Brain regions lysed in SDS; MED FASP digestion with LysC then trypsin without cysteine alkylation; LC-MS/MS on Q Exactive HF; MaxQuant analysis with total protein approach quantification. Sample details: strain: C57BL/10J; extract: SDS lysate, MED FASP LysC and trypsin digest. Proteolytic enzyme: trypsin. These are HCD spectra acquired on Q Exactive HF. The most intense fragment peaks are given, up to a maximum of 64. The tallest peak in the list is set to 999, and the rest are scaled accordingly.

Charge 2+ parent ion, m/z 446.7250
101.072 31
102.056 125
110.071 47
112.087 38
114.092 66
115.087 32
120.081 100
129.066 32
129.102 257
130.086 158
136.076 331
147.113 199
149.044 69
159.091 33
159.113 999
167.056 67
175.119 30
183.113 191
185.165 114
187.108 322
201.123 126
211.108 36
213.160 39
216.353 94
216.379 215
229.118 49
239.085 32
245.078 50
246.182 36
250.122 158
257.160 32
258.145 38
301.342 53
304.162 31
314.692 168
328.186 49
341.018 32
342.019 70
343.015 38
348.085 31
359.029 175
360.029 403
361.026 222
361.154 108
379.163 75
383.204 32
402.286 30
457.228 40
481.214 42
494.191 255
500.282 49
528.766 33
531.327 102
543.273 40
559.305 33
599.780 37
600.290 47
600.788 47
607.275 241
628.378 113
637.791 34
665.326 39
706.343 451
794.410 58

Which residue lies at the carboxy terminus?
Lysine (K).

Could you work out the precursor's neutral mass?
The neutral mass is 891.435 Da, from (m/z − 1.00728) × 2.

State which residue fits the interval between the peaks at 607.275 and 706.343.
The spacing of 99.068 matches valine (V), whose residue mass is 99.068.

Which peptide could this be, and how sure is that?
SVVIDECK
Reliability: 0.99

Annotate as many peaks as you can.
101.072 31 ?
102.056 125 immonium E
110.071 47 ?
112.087 38 ?
114.092 66 ?
115.087 32 ?
120.081 100 ?
129.066 32 ?
129.102 257 y1-H2O
130.086 158 y1-NH3
136.076 331 ?
147.113 199 y1
149.044 69 ?
159.091 33 ?
159.113 999 a2
167.056 67 ?
175.119 30 ?
183.113 191 ?
185.165 114 int. VI-CO
187.108 322 b2
201.123 126 int. ID-CO
211.108 36 ?
213.160 39 int. VI
216.353 94 ?
216.379 215 ?
229.118 49 int. ID
239.085 32 y4-NH3^2
245.078 50 int. DE
246.182 36 ?
250.122 158 y2
257.160 32 ?
258.145 38 ?
301.342 53 ?
304.162 31 ?
314.692 168 ?
328.186 49 int. VID
341.018 32 ?
342.019 70 ?
343.015 38 ?
348.085 31 int. DEC
359.029 175 ?
360.029 403 ?
361.026 222 ?
361.154 108 y3-H2O
379.163 75 y3
383.204 32 ?
402.286 30 ?
457.228 40 int. VIDE
481.214 42 ?
494.191 255 y4
500.282 49 ?
528.766 33 ?
531.327 102 ?
543.273 40 ?
559.305 33 ?
599.780 37 ?
600.290 47 ?
600.788 47 ?
607.275 241 y5
628.378 113 ?
637.791 34 ?
665.326 39 ?
706.343 451 y6
794.410 58 ?

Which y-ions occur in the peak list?
y1, y2, y3, y4, y5 and y6.

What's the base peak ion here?
The identity of the m/z 159.113 peak is a2: the first 2 residues (SV), charge 1+, minus CO.

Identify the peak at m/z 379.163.
Peak m/z 379.163 -> y3: the last 3 residues (ECK), charge 1+.